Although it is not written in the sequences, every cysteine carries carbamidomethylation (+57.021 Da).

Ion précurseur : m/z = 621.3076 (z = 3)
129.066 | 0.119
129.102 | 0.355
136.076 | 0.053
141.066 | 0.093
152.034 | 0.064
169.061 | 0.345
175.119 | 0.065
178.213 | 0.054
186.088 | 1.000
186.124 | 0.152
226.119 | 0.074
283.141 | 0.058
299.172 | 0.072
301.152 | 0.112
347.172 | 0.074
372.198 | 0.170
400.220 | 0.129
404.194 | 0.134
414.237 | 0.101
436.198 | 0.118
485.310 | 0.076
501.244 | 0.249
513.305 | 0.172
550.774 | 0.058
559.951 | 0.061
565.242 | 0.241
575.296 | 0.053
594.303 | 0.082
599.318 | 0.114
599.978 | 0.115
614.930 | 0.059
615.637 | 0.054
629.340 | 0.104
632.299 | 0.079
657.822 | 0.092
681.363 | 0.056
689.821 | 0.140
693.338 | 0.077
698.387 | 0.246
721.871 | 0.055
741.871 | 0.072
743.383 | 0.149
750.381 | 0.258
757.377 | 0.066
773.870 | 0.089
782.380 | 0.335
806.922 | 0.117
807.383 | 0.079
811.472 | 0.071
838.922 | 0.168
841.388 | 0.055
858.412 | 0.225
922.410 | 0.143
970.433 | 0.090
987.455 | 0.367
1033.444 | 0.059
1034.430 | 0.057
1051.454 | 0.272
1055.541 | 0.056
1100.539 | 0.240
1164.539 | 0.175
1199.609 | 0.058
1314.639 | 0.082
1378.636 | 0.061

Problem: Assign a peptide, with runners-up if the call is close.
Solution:
1. GQIGKDVIEDNKENM(ox)R: almost certain

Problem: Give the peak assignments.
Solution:
y1 +R: 175.12
y3 +NM(ox): 436.20
y4 +E: 565.24
y5 +K: 693.34
y5²⁺: 347.17
y6 +N: 807.38
y6²⁺: 404.19
y7 +D: 922.41
y8 +E: 1051.45
y9 +I: 1164.54
y11 +DV: 1378.64
y11²⁺: 689.82
y13²⁺ +GK: 782.38
y14²⁺ +I: 838.92
b2 +GQ: 186.09
b3 +I: 299.17
b6 +GKD: 599.32
b7 +V: 698.39
b8 +I: 811.47
b10 +ED: 1055.54
y3-CH4SO: 372.20
y4-CH4SO: 501.24
y5-CH4SO: 629.34
y6-CH4SO: 743.38
y7-CH4SO: 858.41
y8-CH4SO: 987.46
y8-H2O: 1033.44
y8-NH3: 1034.43
y9-CH4SO: 1100.54
y10-CH4SO: 1199.61
y11-CH4SO: 1314.64
y11-CH4SO²⁺: 657.82
y13-CH4SO²⁺: 750.38
y13-NH3²⁺: 773.87
y14-CH4SO²⁺: 806.92
b2-NH3: 169.06
b7-NH3: 681.36
p-CH4SO³⁺: 599.98
p-NH3³⁺: 615.64
internal-GK: 186.12
internal-GKD: 301.15
internal-GKDV: 400.22
internal-IGKD: 414.24